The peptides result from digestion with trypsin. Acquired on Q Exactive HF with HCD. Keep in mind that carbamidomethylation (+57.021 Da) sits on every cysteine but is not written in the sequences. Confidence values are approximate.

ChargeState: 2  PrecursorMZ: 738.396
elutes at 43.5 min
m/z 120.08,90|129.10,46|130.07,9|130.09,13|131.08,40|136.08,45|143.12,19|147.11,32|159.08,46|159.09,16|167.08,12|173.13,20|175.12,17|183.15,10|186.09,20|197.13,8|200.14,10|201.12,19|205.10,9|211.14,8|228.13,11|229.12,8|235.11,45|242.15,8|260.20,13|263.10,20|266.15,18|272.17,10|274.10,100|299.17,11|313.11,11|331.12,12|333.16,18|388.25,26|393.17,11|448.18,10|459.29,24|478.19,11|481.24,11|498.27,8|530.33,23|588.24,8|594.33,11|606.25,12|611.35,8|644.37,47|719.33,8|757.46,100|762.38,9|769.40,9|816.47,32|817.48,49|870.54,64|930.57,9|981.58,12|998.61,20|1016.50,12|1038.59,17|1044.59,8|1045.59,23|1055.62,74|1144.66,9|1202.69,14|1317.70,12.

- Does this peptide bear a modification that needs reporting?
  No, there is none to report.

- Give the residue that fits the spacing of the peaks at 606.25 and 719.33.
  The two peaks differ by 113.08; this matches leucine or isoleucine (L/I), residue mass 113.08.

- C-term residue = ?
  K (lysine).

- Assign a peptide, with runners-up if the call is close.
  {"SADFGQILNAAGALK": 0.99}

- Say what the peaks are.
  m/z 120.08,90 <imm(F)>|129.10,46 <y1-H2O>|130.07,9 <?>|130.09,13 <y1-NH3>|131.08,40 <a2>|136.08,45 <?>|143.12,19 <?>|147.11,32 <y1>|159.08,46 <b2>|159.09,16 <?>|167.08,12 <?>|173.13,20 <?>|175.12,17 <?>|183.15,10 <?>|186.09,20 <int GQ>|197.13,8 <?>|200.14,10 <int LN-CO>|201.12,19 <?>|205.10,9 <int FG>|211.14,8 <?>|228.13,11 <int LN>|229.12,8 <?>|235.11,45 <int DF-CO>|242.15,8 <int QI>|260.20,13 <y2>|263.10,20 <int DF>|266.15,18 <?>|272.17,10 <?>|274.10,100 <b3>|299.17,11 <int GQI>|313.11,11 <?>|331.12,12 <?>|333.16,18 <int FGQ>|388.25,26 <y4>|393.17,11 <?>|448.18,10 <int DFGQ>|459.29,24 <y5>|478.19,11 <b5>|481.24,11 <?>|498.27,8 <?>|530.33,23 <y6>|588.24,8 <b6-H2O>|594.33,11 <?>|606.25,12 <b6>|611.35,8 <?>|644.37,47 <y7>|719.33,8 <b7>|757.46,100 <y8>|762.38,9 <?>|769.40,9 <?>|816.47,32 <?>|817.48,49 <?>|870.54,64 <y9>|930.57,9 <?>|981.58,12 <?>|998.61,20 <y10>|1016.50,12 <?>|1038.59,17 <y11-NH3>|1044.59,8 <?>|1045.59,23 <?>|1055.62,74 <y11>|1144.66,9 <?>|1202.69,14 <y12>|1317.70,12 <y13>.

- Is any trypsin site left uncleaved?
  Missed sites: 0.

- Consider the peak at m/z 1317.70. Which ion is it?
  m/z 1317.70 is due to y13, that is, the last 13 residues (DFGQILNAAGALK), charge 1+.

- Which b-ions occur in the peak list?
  b2, b3, b5, b6 and b7.